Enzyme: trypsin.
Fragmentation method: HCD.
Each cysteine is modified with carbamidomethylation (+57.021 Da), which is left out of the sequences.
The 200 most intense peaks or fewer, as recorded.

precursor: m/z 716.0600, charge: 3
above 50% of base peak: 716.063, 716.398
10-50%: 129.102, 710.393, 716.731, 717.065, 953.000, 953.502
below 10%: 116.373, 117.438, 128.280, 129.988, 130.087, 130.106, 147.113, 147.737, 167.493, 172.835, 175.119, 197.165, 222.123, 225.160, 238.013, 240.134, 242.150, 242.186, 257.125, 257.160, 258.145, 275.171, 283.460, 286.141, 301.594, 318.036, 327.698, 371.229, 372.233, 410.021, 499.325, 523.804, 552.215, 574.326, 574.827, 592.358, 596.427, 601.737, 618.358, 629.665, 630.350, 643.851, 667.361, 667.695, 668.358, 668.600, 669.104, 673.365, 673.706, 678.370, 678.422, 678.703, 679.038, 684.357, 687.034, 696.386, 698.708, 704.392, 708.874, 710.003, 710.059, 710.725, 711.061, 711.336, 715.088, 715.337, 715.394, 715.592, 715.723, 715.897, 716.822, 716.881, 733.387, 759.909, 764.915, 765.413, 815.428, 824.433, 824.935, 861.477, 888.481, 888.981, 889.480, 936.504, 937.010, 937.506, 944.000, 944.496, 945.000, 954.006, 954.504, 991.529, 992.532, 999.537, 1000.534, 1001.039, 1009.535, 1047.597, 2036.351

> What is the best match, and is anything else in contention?
LKEKEELETGKKDQSKQK (firm, 99%)

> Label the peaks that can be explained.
[(129.102, "y1-H2O"), (130.087, "y1-NH3"), (130.106, "y1-H2O isotope"), (147.113, "y1"), (225.160, "b2-NH3"), (242.186, "b2"), (257.160, "y2-H2O"), (258.145, "y2-NH3"), (275.171, "y2"), (371.229, "b3"), (372.233, "b3 isotope"), (499.325, "b4"), (523.804, "y9++"), (574.326, "y10++"), (574.827, "y10++ isotope"), (618.358, "y5"), (678.370, "y17+++"), (678.703, "y17+++ isotope"), (679.038, "y17+++ 2nd isotope"), (710.059, "precursor-H2O+++"), (710.393, "precursor-H2O+++ isotope"), (710.725, "precursor-H2O+++ 2nd isotope"), (711.061, "precursor-H2O+++ 3rd isotope"), (716.063, "precursor+++"), (716.398, "precursor+++ isotope"), (716.731, "precursor+++ 2nd isotope"), (717.065, "precursor+++ 3rd isotope"), (733.387, "y6"), (759.909, "y13++"), (764.915, "b13++"), (765.413, "b13++ isotope"), (815.428, "y14-H2O++"), (824.433, "y14++"), (824.935, "y14++ isotope"), (861.477, "y7"), (888.481, "y15++"), (888.981, "y15++ isotope"), (889.480, "y15++ 2nd isotope"), (936.504, "b16++"), (937.010, "b16++ isotope"), (937.506, "b16++ 2nd isotope"), (944.000, "y16-H2O++"), (944.496, "y16-H2O++ isotope"), (945.000, "y16-H2O++ 2nd isotope"), (953.000, "y16++"), (953.502, "y16++ isotope"), (954.006, "y16++ 2nd isotope"), (954.504, "y16++ 3rd isotope"), (991.529, "b17-H2O++"), (999.537, "b8"), (1000.534, "b8 isotope")]